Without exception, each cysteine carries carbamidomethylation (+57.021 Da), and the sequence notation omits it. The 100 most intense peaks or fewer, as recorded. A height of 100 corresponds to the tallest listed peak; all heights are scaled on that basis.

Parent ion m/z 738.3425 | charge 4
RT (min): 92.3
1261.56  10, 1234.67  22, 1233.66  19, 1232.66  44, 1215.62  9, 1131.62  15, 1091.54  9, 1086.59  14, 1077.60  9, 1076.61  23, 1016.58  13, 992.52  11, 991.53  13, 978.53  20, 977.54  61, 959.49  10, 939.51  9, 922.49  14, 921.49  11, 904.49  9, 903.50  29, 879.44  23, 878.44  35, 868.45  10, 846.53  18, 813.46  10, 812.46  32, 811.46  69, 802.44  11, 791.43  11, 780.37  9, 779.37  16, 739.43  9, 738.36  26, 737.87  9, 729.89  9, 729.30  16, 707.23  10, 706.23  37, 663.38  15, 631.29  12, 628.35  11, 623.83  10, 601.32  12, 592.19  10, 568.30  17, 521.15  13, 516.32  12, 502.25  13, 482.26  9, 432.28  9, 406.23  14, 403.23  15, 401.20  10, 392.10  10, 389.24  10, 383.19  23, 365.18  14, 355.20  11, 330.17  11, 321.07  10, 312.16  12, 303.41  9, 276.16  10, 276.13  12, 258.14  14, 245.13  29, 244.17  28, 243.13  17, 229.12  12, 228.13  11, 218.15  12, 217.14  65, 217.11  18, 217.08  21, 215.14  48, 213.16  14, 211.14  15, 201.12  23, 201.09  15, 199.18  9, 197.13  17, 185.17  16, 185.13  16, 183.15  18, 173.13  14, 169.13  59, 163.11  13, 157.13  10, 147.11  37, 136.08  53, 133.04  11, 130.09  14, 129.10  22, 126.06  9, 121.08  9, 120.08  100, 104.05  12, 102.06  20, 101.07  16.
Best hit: CCAEANPPACYGTVLAEFQPLVEEPK
Confidence in the match: 0.99
Modifications: only the fixed ones; Monoisotopic mass: 2949.3347 Da; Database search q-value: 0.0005; Precursor neutral mass: 2949.341 Da
Labelled peaks: imm Q at 101.07; imm E at 102.06; imm F at 120.08; imm F 13C at 121.08; y(1)-H2O at 129.10; y(1)-NH3 at 130.09; a(1) at 133.04; imm Y at 136.08; y(1) at 147.11; y(2) at 244.17; internal GTV at 258.14; b(2) at 321.07; y(3)-H2O at 355.20; b(3) at 392.10; y(7) 2+ at 406.23; y(4) at 502.25; b(4) at 521.15; internal PLVEE at 568.30; b(5) at 592.19; y(5) at 601.32; b(6) at 706.23; b(6) 13C at 707.23; y(14)-H2O 2+ at 791.43; y(7) at 811.46; y(7) 13C at 812.46; y(7) 13C2 at 813.46; y(8)-H2O at 921.49; y(8)-NH3 at 922.49; y(8) at 939.51; y(9) at 1086.59; y(10) at 1215.62
Probably co-isolated: LGEHNIDVLEGNEQFINAAK (3+, m/z 737.71): y(2) at 218.15; y(4) at 403.23; y(5) at 516.32; y(6) at 663.38; b(7) at 779.37; b(8) at 878.44; y(10) at 1091.54

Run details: Species listed for the study: Homo sapiens and Mus musculus. The enzyme used for digestion was trypsin. The fragmentation method was HCD.